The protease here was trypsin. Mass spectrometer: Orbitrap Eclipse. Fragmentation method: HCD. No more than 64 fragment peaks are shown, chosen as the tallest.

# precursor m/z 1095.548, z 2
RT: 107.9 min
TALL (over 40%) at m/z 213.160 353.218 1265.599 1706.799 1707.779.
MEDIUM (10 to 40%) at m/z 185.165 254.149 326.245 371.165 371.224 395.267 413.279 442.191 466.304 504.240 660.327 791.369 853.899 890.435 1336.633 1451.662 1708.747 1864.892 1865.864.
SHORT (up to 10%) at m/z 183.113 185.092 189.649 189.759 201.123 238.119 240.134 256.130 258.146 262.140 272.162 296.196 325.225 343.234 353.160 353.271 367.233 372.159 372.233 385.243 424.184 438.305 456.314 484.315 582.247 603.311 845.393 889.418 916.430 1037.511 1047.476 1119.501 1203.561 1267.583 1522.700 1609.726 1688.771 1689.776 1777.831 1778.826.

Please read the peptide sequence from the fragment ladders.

A precursor at m/z 1095.548 with charge 2+ means a neutral mass of 2189.081 Da.

Here is the y series, read from the C-terminus and starting from water plus a proton (19.018):
y2 262.140: +243.122 = tentatively D + K, or R + S, order unknown
y4 504.240: +242.100 = tentatively N + Q, order unknown
y5 603.311: +99.071 = V
y6 660.327: +57.016 = G
y7 791.369: +131.042 = M
y8 890.435: +99.066 = V
y9 1037.511: +147.076 = F
y11 1265.599: +228.088 = tentatively M + P, or N + N, order unknown
y12 1336.633: +71.034 = A
y13 1451.662: +115.029 = D
y14 1522.700: +71.038 = A
y15 1609.726: +87.026 = S
y17 1777.831: +168.105 = tentatively A + P, order unknown
Step from the last y ion to MH+: 412.26 = an unassigned stretch

b series, read from the N-terminus, starting from a proton (1.007):
b2 213.160: +212.153 = tentatively L/I + V, order unknown
b3 326.245: +113.085 = L/I
b4 413.279: +87.034 = S
b5 484.315: +71.036 = A

b 484.315 plus y 1609.726 differs from the neutral mass plus two protons by 97.05 = P

What the steps support is <gap 212.153>LSAPSADA<gap 228.088>FVMGV<gap 242.100><gap 243.122>; they leave the rest open. Mass does not tell L from I, so L stands for either.

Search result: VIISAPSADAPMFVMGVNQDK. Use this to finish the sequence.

- VI: calculated 212.152, observed 212.153
- PM: calculated 228.093, observed 228.088
- NQ: calculated 242.102, observed 242.100
- DK: calculated 243.122, observed 243.122
Whole peptide: calculated 2189.086 Da, measured 2189.081.

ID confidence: high, 99%
Annotated peaks: internal IS-H2O at 183.113, internal PS at 185.092, a2 at 185.165, internal IS at 201.123, b2 at 213.160, internal SAP-H2O at 238.119, internal ISA-H2O at 254.149, internal SAP at 256.130, y2 at 262.140, internal ISA at 272.162, b3 at 326.245, internal IISA at 385.243, b4-H2O at 395.267, b4 at 413.279, internal PSADA at 442.191, b5-H2O at 466.304, b5 at 484.315, y4 at 504.240, y5 at 603.311, y6 at 660.327, y7 at 791.369, y16-NH3 2+ at 845.393, y16 2+ at 853.899, y17 2+ at 889.418, y8 at 890.435, y9 at 1037.511, y11 at 1265.599, y12 at 1336.633, y13 at 1451.662, y14 at 1522.700, y15 at 1609.726, y16-H2O at 1688.771, y16-NH3 at 1689.776, y16 at 1706.799, y17 at 1777.831, y17 M+1 at 1778.826, y18 at 1864.892